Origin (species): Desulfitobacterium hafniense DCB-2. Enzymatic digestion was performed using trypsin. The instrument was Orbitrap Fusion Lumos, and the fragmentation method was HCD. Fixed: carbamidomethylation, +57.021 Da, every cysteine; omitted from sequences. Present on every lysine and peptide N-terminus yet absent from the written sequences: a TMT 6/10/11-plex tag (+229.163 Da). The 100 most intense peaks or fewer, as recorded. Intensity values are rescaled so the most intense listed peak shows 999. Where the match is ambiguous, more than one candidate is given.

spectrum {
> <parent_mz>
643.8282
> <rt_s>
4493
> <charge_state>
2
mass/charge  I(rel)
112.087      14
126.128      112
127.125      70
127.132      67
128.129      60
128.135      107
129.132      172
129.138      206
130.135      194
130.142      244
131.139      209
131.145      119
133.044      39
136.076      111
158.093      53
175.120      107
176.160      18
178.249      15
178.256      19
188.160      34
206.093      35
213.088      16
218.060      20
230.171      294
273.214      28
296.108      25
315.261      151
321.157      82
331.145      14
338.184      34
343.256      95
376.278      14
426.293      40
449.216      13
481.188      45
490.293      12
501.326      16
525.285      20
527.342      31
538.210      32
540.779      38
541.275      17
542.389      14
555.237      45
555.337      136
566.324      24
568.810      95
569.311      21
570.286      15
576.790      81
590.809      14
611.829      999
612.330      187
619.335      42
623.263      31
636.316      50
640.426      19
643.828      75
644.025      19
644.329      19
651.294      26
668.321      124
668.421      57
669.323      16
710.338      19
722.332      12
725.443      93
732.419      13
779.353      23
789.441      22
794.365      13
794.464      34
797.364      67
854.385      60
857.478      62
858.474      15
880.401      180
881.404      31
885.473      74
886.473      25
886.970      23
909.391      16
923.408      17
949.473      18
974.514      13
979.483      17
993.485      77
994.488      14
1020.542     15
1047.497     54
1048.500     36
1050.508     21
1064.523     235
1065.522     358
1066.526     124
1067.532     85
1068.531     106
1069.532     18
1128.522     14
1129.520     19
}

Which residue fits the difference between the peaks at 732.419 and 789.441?
The residue mass of glycine (G) is 57.021, which matches the gap of 57.022.

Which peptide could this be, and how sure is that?
1. LM[Oxidation]EIGCYR: 99%

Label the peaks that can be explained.
- R-NH3 immonium, 112.09
- tag reporter, 126.13
- tag reporter, 127.13
- tag reporter, 127.13
- tag reporter, 128.13
- tag reporter, 128.14
- tag reporter, 129.13
- tag reporter, 129.14
- tag reporter, 130.14
- tag reporter, 130.14
- tag reporter, 131.14
- tag reporter, 131.15
- C(cam) immonium, 133.04
- Y immonium, 136.08
- y1-NH3+, 158.09
- y1+, 175.12
- intact tag, 230.17
- a1+, 315.26
- y2-NH3+, 321.16
- IGC internal, 331.15
- y2+, 338.18
- b1+, 343.26
- b2-CH4SO+, 426.29
- y3-NH3+, 481.19
- b2+, 490.29
- y4-NH3+, 538.21
- y4+, 555.24
- b3-CH4SO+, 555.34
- parent-CH4SO++, 611.83
- parent-CH4SO++ M+1, 612.33
- b3+, 619.34
- parent++, 643.83
- parent++ M+1, 644.33
- y5-NH3+, 651.29
- y5+, 668.32
- b4-CH4SO+, 668.42
- y5+ M+1, 669.32
- b5-CH4SO+, 725.44
- b4+, 732.42
- y6-H2O+, 779.35
- b5+, 789.44
- y6+, 797.36
- y7-CH4SO+, 880.40
- y7-CH4SO+ M+1, 881.40
- b6-CH4SO+, 885.47
- b6-CH4SO+ M+1, 886.47
- b6+, 949.47

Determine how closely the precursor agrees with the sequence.
Using the theoretical m/z of 643.8254, one obtains an error of +4.4 ppm.

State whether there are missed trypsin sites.
None.

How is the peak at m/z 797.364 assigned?
It is y6+ at m/z 797.364: the last 6 residues (EIGCYR), charge 1+.